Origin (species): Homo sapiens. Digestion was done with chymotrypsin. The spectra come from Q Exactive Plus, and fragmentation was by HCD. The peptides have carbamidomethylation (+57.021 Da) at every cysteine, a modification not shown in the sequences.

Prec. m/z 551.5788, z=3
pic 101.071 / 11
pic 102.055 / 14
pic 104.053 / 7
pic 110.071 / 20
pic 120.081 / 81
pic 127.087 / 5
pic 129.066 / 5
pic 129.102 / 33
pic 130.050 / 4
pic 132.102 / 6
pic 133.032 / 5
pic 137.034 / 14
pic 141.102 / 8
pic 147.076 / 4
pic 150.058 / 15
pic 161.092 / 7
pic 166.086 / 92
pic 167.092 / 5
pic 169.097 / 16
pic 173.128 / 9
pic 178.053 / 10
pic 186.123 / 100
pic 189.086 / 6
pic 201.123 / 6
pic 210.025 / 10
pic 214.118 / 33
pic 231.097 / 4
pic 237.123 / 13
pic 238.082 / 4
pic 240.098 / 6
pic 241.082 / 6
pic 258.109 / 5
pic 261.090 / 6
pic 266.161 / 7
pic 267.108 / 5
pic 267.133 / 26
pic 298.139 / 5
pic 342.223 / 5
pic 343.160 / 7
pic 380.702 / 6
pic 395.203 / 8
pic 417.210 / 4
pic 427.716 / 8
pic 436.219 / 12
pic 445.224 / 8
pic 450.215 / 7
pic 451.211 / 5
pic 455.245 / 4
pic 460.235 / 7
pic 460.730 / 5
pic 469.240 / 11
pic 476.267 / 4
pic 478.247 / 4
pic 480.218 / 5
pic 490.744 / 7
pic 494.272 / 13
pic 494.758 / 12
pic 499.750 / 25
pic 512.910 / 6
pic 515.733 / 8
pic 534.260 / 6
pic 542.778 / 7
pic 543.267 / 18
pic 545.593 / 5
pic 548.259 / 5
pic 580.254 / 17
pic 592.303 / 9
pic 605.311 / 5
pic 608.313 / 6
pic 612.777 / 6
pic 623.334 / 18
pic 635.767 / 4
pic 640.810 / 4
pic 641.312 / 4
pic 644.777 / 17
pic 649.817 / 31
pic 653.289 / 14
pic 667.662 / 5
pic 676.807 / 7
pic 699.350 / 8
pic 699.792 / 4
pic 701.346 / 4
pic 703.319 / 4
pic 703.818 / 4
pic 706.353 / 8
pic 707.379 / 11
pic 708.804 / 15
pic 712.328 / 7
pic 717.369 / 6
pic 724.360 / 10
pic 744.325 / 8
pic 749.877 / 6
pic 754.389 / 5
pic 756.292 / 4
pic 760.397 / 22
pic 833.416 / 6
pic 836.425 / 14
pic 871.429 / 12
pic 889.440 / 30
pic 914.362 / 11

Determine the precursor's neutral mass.
M = (m/z − 1.00728) × 3 = 1651.715 Da.

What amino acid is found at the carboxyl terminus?
F, that is, phenylalanine.

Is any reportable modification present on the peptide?
Yes. Modification list: oxidation on M8.

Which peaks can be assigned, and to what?
y1 +F at 166.086, y2 +A at 237.123, b2 +GK at 186.123, b3 +R at 342.223, b7 at 754.389, b8^2 +M[Oxidation] at 451.211, b9^2 +E at 515.733, b10^2 +E at 580.254, b11^2 +E at 644.777, b12^2 +Q at 708.804, b13^2 +A at 744.325, b2-NH3 at 169.097, b11-H2O^2 at 635.767, b12-H2O^2 at 699.792, internal PAE at 298.139, imm Q at 101.071, imm E at 102.055, imm M at 104.053, imm F at 120.081, y1+i at 167.092

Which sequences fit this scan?
GKRPAEDM[Oxidation]EEEQAF
How sure: 0.99